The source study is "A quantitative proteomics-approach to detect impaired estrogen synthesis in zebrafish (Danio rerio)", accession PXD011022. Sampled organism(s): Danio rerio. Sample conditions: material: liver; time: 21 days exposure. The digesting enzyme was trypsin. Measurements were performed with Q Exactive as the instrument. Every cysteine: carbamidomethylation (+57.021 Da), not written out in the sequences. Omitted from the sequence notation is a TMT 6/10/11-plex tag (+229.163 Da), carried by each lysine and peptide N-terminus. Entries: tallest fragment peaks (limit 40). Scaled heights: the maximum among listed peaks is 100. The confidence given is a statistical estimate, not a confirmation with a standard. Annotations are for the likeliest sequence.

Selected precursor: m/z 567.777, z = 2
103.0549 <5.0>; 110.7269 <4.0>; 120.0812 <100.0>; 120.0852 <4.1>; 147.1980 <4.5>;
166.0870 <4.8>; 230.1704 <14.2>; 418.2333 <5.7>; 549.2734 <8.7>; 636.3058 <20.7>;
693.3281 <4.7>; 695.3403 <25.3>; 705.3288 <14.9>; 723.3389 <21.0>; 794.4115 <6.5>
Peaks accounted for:
120.0812: F immonium
166.0870: y1
230.1704: intact tag
418.2333: b2
549.2734: b3
636.3058: b4
695.3403: a5
705.3288: b5-H2O
723.3389: b5
Sequence: MGMSSVFF (confidence 0.99)
Explained intensity: 88%
Bond coverage: 5 of 7
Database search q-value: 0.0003
Protein match: 10-formyltetrahydrofolate dehydrogenase (aldh1l1, E3NZ06)
Species: Danio rerio
Observed mass: 1133.539 Da
Termini: one end was not made by the enzyme